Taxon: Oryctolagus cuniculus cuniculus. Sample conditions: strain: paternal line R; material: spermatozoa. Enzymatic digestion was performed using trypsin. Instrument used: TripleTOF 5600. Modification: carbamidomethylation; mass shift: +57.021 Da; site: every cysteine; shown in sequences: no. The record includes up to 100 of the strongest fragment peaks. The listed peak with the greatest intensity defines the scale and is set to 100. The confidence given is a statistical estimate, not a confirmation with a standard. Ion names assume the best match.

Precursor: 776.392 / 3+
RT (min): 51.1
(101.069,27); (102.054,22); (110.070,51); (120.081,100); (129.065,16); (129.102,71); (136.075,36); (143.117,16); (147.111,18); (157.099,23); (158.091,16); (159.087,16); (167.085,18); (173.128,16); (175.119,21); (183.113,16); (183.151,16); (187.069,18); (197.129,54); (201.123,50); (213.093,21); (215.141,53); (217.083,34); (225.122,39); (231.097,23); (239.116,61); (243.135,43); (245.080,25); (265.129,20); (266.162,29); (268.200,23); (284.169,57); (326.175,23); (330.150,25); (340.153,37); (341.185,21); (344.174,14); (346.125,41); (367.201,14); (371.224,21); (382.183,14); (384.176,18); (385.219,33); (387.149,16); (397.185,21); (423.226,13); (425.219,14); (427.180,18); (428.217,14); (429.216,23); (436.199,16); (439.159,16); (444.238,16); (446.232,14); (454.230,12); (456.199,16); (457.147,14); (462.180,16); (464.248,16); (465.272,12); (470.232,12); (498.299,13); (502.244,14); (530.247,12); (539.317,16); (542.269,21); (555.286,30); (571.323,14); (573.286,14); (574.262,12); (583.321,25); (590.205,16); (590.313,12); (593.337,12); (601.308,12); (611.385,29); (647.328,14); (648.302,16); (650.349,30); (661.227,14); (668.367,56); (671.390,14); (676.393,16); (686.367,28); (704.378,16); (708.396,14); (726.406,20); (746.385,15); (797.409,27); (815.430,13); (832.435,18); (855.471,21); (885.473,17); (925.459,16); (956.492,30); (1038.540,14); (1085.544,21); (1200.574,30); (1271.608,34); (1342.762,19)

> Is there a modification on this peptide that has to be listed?
No, none.

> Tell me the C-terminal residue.
The residue is lysine (K).

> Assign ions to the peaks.
147.11 (y1 +K), 284.17 (y2 +H), 385.22 (y3 +T), 498.30 (y4 +L), 611.39 (y5 +L), 726.41 (y6 +D), 855.47 (y7 +E), 956.49 (y8 +T), 1085.54 (y9 +E), 1200.57 (y10 +D), 1271.61 (y11 +A), 243.14 (b2 +EL), 573.29 (b5 +DSK), 686.37 (b6 +L), 815.43 (b7 +E), 129.10 (y1-H2O), 266.16 (y2-H2O), 708.40 (y6-H2O), 225.12 (b2-H2O), 340.15 (b3-H2O), 427.18 (b4-H2O), 555.29 (b5-H2O), 668.37 (b6-H2O), 797.41 (b7-H2O), 925.46 (b8-H2O), 1038.54 (b9-H2O), 102.05 (a1), 215.14 (a2), 346.13 (int DET), 101.07 (immonium Q), 110.07 (immonium H)

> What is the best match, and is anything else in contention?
{"ELDSKLEQLADETEDLLTHK": "near certain"}

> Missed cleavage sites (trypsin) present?
The peptide has 1, after K5.

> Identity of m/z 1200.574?
That peak, m/z 1200.574, is y10: the last 10 residues (DETEDLLTHK), charge 1+.

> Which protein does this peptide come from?
Tektin (TEKT1, G1U264), residues 76 to 95.